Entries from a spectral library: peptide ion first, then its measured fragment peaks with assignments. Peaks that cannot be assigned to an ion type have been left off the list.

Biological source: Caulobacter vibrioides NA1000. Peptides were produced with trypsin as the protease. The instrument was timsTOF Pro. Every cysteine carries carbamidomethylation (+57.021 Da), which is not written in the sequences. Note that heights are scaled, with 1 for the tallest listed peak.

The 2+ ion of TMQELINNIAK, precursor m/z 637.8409
205.10 <0.07> a2
218.15 <0.03> y2
233.09 <0.05> b2
240.10 <0.03> int QE-H2O
258.11 <0.18> int QE
260.10 <0.06> int MQ
331.23 <0.06> y3
342.18 <0.12> int INN
353.18 <0.03> int QEL-H2O
361.15 <0.24> b3
371.19 <0.15> int QEL
389.15 <0.08> int MQE
413.21 <0.07> int NNIA
428.25 <0.03> y4-NH3
445.28 <0.19> y4
455.26 <0.12> int LINN
462.20 <0.07> a4
490.20 <0.29> b4
502.23 <0.03> int MQEL
521.80 <0.15> y9++
542.29 <0.11> y5-NH3
559.32 <0.95> y5
575.28 <0.06> a5
585.27 <0.06> b5-H2O
587.32 <0.07> y10++
603.28 <0.14> b5
655.38 <0.05> y6-NH3
672.40 <1.00> y6
698.36 <0.05> b6-H2O
716.36 <0.03> b6
768.47 <0.03> y7-NH3
785.49 <0.63> y7
896.51 <0.09> y8-H2O
914.53 <0.64> y8
944.45 <0.03> b8
1024.58 <0.82> y9-H2O
1025.56 <0.29> y9-NH3
1042.59 <0.59> y9
1057.53 <0.03> b9
1156.61 <0.03> y10-NH3
1173.63 <0.05> y10
Match probability: 99%